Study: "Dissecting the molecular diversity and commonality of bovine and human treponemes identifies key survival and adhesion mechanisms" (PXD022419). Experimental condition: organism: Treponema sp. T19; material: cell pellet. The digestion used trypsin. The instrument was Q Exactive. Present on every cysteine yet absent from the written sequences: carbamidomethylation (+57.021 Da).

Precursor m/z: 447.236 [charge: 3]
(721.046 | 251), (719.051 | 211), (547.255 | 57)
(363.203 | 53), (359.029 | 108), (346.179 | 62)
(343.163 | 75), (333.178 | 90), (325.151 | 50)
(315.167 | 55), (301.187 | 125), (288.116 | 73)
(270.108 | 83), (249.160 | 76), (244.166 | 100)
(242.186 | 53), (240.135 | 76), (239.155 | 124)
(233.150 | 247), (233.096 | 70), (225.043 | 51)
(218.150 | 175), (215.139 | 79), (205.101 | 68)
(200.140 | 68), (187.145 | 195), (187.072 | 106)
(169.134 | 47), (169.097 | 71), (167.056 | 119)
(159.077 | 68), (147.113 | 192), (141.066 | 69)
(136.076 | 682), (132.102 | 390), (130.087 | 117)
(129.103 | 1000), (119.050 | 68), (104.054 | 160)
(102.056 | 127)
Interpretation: AKYPAAEYIDAK - 90%
Mods: none; Share of listed intensity explained: 46%; Bond coverage: 5 of 11; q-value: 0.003; Order not shown by the fragments: A1-K2, P4-I9
Fragment annotation: 102.056 immonium E, 129.103 y1-H2O, 130.087 y1-NH3, 136.076 immonium Y, 147.113 y1, 200.140 b2, 218.150 y2, 240.135 int. PAA, 315.167 y3-H2O, 333.178 y3, 346.179 b3-NH3, 363.203 b3